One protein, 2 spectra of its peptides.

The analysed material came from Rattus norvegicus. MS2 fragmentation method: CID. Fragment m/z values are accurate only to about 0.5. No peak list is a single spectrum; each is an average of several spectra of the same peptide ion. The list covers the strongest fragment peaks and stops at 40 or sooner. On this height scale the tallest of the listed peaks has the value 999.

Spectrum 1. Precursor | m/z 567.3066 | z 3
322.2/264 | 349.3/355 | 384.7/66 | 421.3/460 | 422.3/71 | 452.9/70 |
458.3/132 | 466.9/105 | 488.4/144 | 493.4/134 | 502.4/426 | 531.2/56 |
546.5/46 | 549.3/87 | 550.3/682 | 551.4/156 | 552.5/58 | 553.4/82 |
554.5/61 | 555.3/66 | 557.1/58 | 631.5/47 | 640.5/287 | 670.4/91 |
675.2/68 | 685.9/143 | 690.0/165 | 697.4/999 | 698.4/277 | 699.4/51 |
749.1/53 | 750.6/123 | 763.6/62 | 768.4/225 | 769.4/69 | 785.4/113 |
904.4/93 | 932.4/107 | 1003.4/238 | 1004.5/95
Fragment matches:
- y5, 697.4
- y4, 550.3
- y3, 421.3
- b9++, 502.4
- y5++, 349.3
- b11++, 640.5
- y5 M+1, 698.4
- y2, 322.2
- b9, 1003.4
- y6, 768.4
- b12++, 690.0
- y4 M+1, 551.4
- b9-H2O++, 493.4
- y12++, 750.6
- b7, 785.4
- b8, 932.4
- b8++, 466.9
- b9 M+1, 1004.5
- b6, 670.4
- b5-H2O, 553.4
- y3 M+1, 422.3
- y6 M+1, 769.4
- b13++, 763.6
- b11-H2O++, 631.5
Sequence: VTKLEVDFAFEVFR, confident, 99%

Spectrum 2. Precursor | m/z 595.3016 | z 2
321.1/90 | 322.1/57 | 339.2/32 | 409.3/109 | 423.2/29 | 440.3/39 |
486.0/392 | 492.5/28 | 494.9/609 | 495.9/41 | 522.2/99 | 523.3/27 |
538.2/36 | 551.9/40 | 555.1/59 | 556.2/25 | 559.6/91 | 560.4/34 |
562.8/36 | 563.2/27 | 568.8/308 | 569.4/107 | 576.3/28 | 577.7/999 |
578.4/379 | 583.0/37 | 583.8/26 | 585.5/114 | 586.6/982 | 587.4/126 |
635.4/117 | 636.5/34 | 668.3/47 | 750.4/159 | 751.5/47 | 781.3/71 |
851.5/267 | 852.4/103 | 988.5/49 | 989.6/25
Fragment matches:
- precursor-H2O++, 586.6
- y8++, 494.9
- y7, 851.5
- y6, 750.4
- y5, 635.4
- y3, 409.3
- y7 M+1, 852.4
- y4, 522.2
- b3-H2O, 321.1
- b7, 781.3
- b5, 555.1
- y8, 988.5
- y6 M+1, 751.5
- b6, 668.3
- y9++, 551.9
- b4, 440.3
- b5-NH3, 538.2
- y5 M+1, 636.5
- b3, 339.2
- b4-NH3, 423.2
- y4 M+1, 523.3
- y8 M+1, 989.6
- b5 M+1, 556.2
Sequence: SNHTDIISFR, confident, 99%

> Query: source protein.
Alanine--glyoxylate aminotransferase 2, mitochondrial (Agxt2, Q64565).

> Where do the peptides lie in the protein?
SNHTDIISFR (183-192), VTKLEVDFAFEVFR (487-500).

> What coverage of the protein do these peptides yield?
5% coverage, from 24 of 512 residues.